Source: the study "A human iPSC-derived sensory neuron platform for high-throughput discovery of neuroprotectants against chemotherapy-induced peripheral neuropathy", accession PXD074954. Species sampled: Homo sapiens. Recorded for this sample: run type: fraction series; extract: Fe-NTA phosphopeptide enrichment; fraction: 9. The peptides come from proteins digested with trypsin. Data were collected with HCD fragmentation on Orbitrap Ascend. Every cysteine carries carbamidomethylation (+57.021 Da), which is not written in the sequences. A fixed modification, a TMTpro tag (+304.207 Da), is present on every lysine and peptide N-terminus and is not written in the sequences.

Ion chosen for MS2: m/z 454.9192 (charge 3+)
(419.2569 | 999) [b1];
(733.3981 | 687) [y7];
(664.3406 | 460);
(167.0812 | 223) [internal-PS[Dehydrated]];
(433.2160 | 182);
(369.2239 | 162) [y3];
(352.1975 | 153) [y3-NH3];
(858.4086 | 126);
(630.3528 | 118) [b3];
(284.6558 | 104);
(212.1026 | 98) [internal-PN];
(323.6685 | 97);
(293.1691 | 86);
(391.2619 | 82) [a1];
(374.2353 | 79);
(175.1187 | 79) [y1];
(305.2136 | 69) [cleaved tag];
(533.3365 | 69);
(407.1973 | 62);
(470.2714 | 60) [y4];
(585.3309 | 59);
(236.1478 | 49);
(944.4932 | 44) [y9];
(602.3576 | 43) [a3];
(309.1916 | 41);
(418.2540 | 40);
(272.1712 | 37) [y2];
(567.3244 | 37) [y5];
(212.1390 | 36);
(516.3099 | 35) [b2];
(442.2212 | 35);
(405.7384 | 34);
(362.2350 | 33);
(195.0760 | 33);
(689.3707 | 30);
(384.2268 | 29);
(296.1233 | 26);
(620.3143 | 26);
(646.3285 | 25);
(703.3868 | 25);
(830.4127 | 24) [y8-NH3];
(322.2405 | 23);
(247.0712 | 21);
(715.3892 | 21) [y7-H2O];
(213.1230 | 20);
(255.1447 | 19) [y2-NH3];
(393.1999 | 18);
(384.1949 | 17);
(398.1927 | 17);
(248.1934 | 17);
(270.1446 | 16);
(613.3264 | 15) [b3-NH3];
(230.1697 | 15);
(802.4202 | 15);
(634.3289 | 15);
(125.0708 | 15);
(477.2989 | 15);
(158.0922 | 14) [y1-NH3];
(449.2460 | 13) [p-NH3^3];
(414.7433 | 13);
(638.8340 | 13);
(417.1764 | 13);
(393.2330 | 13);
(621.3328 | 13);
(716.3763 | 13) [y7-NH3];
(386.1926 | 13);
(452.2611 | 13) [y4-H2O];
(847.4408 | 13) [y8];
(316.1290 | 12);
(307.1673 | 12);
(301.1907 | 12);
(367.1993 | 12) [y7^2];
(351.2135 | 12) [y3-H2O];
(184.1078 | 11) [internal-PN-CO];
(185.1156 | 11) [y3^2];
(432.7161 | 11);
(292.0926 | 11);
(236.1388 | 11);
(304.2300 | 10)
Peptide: NPNPS[Dehydrated]PTPPR (fairly confident, 85%)
Modified residues: dehydration on S5 | Error: -1.4 ppm | Matched intensity: 59% | Bonds covered: 8 of 9 | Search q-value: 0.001 | Source protein: Histone acetyltransferase KAT2B (KAT2B, Q92831) | Position in protein: 113-122 | Species: Homo sapiens | Neutral mass: 1361.736 Da | Stretches of unproven order: P4-S5